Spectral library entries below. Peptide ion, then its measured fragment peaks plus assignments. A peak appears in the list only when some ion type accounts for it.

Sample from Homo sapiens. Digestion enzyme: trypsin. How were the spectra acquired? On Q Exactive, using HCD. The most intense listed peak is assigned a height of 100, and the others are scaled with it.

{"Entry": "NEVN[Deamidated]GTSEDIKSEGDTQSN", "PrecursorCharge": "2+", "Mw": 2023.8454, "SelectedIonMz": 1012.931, "ions": [[133.061, 7, "y1"], [203.067, 6, "y2-NH3"], [216.099, 29, "a2"], [220.094, 15, "y2"], [226.083, 14, "b2-H2O"], [230.114, 8, "int(TQ)"], [244.093, 100, "b2"], [256.093, 3, "int(N[Deamidated]GT-H2O)"], [274.104, 3, "int(N[Deamidated]GT)"], [315.167, 4, "a3"], [325.151, 4, "b3-H2O"], [326.136, 7, "b3-NH3"], [330.142, 7, "y3-H2O"], [331.126, 4, "y3-NH3"], [343.162, 52, "b3"], [348.152, 6, "y3"], [432.172, 3, "y4-NH3"], [449.200, 5, "y4"], [458.189, 4, "b4"], [621.248, 3, "y6"], [750.290, 3, "y7"], [837.324, 6, "y8"], [882.385, 4, "y17-H2O²⁺"], [882.880, 5, "y17-NH3²⁺"], [891.389, 10, "y17²⁺"], [948.392, 5, "y9-NH3"], [965.420, 19, "y9"], [1060.444, 3, "b10"], [1061.476, 4, "y10-NH3"], [1078.504, 11, "y10"], [1193.531, 9, "y11"], [1322.573, 6, "y12"], [1392.589, 3, "y13-NH3"], [1404.620, 3, "b13"], [1409.606, 10, "y13"], [1510.655, 7, "y14"], [1550.651, 5, "y15-NH3"], [1567.676, 7, "y15"], [1576.664, 4, "b15"], [1664.691, 6, "y16-H2O"], [1665.683, 15, "y16-NH3"], [1682.703, 32, "y16"], [1781.772, 5, "y17"]]}
Chance of being right: 99%

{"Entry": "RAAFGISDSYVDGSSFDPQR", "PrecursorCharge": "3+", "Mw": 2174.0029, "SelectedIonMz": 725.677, "ions": [[120.081, 20, "F immonium"], [136.076, 100, "Y immonium"], [143.119, 9, "int(GI-CO)"], [171.113, 6, "int(GI)"], [173.129, 6, "int(IS-CO)"], [175.120, 24, "y1"], [201.124, 7, "int(IS)"], [207.114, 6, "int(SF-CO)"], [215.104, 6, "int(VD)"], [235.109, 6, "int(SF)"], [383.205, 7, "y3-NH3"], [400.232, 80, "y3"], [444.225, 6, "b9-H2O²⁺"], [503.276, 8, "b5"], [515.260, 13, "y4"], [588.363, 6, "a6"], [616.359, 28, "b6"], [662.328, 16, "y5"], [703.390, 7, "b7"], [749.360, 19, "y6"], [818.421, 19, "b8"], [836.391, 11, "y7"], [887.440, 25, "b9-H2O"], [893.415, 29, "y8"], [905.451, 30, "b9"], [990.423, 8, "y9-H2O"], [1008.441, 47, "y9"], [1040.518, 10, "a10"], [1068.515, 38, "b10"], [1107.512, 15, "y10"], [1167.577, 7, "b11"]]}
Chance of being right: 99%